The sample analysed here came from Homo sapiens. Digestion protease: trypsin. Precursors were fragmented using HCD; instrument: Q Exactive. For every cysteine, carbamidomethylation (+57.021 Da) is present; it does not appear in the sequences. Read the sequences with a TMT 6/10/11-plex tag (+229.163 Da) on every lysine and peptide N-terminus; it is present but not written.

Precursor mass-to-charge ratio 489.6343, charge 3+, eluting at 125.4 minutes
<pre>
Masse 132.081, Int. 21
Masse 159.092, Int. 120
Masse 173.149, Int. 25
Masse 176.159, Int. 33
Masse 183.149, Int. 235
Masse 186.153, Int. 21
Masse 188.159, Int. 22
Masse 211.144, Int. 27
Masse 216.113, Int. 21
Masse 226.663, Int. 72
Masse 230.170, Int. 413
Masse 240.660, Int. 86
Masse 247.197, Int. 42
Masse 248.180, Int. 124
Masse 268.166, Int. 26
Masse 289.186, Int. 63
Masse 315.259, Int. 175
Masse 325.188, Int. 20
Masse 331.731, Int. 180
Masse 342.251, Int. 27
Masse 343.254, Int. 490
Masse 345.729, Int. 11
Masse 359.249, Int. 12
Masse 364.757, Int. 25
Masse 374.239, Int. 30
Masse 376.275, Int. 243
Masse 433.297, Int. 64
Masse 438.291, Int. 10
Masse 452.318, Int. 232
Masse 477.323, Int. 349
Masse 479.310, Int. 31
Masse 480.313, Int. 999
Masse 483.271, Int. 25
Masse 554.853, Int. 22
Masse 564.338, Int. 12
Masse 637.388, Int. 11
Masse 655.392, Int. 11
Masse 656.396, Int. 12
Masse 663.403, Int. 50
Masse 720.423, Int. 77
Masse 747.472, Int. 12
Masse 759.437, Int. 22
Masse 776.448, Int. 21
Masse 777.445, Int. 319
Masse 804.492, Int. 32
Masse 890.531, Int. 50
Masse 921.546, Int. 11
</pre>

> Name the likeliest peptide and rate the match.
LHPLGGWTK, probability 0.99

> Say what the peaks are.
{"W immonium": 159.092, "int PL-CO": 183.149, "int PL": 211.144, "tag ion": 230.170, "b(2)^2+": 240.660, "int PLG": 268.166, "b(3)^2+": 289.186, "a(1)": 315.259, "int PLGG": 325.188, "b(1)": 343.254, "b(4)^2+": 345.729, "y(1)-NH3": 359.249, "b(5)^2+": 374.239, "y(1)": 376.275, "a(2)": 452.318, "y(2)": 477.323, "b(2)": 480.313, "y(3)": 663.403, "y(4)": 720.423, "b(5)": 747.472, "y(5)-H2O": 759.437, "y(5)": 777.445, "b(6)": 804.492, "y(6)": 890.531}

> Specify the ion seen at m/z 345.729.
Peak at m/z 345.729, assigned b(4)^2+: the first 4 residues (LHPL), charge 2+.

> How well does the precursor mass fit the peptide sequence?
The m/z calculates to 489.6343, so the error is 0.0 ppm.